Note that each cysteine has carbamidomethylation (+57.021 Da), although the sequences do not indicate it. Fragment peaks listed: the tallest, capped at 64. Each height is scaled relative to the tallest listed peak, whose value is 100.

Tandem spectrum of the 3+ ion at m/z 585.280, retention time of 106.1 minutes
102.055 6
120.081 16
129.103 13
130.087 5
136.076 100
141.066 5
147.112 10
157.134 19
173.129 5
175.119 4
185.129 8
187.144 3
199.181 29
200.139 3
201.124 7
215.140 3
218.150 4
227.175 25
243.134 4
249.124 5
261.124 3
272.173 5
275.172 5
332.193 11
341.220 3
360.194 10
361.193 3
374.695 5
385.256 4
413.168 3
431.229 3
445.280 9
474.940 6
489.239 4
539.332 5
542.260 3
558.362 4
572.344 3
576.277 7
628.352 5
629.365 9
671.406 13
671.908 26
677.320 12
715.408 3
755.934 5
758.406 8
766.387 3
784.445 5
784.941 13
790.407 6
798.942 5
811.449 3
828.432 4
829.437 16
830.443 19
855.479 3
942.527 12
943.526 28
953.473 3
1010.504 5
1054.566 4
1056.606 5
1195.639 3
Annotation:
102.055	imm E
136.076	imm Y
175.119	y1
360.194	y3
413.168	b4-18
489.239	y4
576.277	y5
677.320	y6
790.407	y7
953.473	y8
Putative peptide: DDISIQEYLTSEANR
Reliability: 0.99
Modifications: none
Formula: C73H116N20O30
Theoretical neutral mass: 1752.8166 Da
Matched intensity: 26%
Backbone bonds with an ion: 7 of 14
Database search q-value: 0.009

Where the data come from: Proteins were cut into peptides with trypsin. Precursors were fragmented using HCD.